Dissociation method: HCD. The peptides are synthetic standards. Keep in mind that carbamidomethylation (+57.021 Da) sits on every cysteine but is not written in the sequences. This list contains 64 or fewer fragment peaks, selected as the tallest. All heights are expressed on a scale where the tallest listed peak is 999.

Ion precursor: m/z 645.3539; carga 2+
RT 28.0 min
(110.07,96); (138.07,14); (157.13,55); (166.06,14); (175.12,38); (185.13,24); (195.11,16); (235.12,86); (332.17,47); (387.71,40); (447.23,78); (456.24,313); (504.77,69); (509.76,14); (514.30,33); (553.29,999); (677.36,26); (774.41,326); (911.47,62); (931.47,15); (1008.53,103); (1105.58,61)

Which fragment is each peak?
- 175.12: y1 +R
- 514.30: y4 +PLE
- 677.36: y5 +Y
- 774.41: y6 +P
- 387.71: y6++
- 911.47: y7 +H
- 456.24: y7++
- 1008.53: y8 +P
- 504.77: y8++
- 1105.58: y9 +P
- 553.29: y9++
- 185.13: b2 +AI
- 447.23: y7-H2O++
- 157.13: a2
- 195.11: PP internal
- 235.12: PH internal
- 332.17: PPH internal
- 110.07: imm(H)

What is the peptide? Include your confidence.
AIPPHPYPLER
Conf.: 0.99

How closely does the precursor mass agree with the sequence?
Calculation gives m/z 645.3537, hence an error of +0.3 ppm.

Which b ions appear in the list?
b2.

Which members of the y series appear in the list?
y1, y4, y5, y6, y7, y8 and y9.

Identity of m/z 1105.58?
m/z 1105.58 represents y9, namely the last 9 residues (PPHPYPLER), charge 1+.